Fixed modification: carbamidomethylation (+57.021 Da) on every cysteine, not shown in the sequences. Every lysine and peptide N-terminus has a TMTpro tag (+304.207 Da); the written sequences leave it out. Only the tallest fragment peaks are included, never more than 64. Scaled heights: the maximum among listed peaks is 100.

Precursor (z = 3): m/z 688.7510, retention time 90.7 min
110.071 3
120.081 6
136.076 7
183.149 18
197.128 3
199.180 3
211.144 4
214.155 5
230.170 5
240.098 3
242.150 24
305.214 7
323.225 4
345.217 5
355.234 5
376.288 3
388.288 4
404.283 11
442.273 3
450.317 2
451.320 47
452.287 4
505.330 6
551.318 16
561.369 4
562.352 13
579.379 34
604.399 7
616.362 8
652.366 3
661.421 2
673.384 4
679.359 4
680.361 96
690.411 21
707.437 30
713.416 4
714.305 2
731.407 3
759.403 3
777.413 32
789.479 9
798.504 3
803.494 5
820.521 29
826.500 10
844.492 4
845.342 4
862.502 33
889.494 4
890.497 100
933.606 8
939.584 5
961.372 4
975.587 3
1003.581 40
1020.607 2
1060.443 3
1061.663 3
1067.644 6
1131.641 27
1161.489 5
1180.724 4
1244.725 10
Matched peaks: y1 +K 451.320, y2 +Q 579.379, y3 +Q 707.437, y4 +L 820.521, y5 +I 933.606, y6 +Q 1061.663, b1 +V 404.283, b2 +M(ox) 551.318, b3 +E 680.361, b4 +P 777.413, b5 +I 890.497, b6 +L 1003.581, b7 +Q 1131.641, b8 +I 1244.725, y2-H2O 561.369, y2-NH3 562.352, y3-NH3 690.411, y4-NH3 803.494, b3-CH4SO 616.362, b4-CH4SO 713.416, b4-H2O 759.403, b5-CH4SO 826.500, b6-CH4SO 939.584, b7-CH4SO 1067.644, b8-CH4SO 1180.724, a1 376.288, a3 652.366, a5 862.502, a6 975.587, internal PI-CO 183.149, internal PI 211.144, internal LQ-CO 214.155, internal LQ 242.150, internal ILQ 355.234, internal PILQ 452.287, intact tag 305.214
Likeliest peptide: VM(ox)EPILQILQQK
Confidence in the match: 0.99
Chemical formula: C81[13C]14H164N18[15N]4O25S | Monoisotopic mass: 2063.2310 Da | Explained intensity: 85% | Bonds covered: 11 of 11 | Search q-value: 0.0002 | From protein: Phosphatidylinositol 4-kinase alpha (Pi4ka, O08662) | Protein positions: 627-638 | Observed mass: 2063.231 Da
Likely interfering peptide: TVVGQITVDMMYGGMR (3+, m/z 688.02): b2 505.330, b3 604.399, b4 661.421, y6 714.305, b5 789.479, y7 845.342

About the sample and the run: Organism: Rattus norvegicus. Recorded for this sample: material: hippocampus; time: young adult (8 weeks old at start); tmt mix: ethanol gavage and water gavage rats; fraction: 14. enzyme=trypsin. The measurements were made on Q Exactive HF.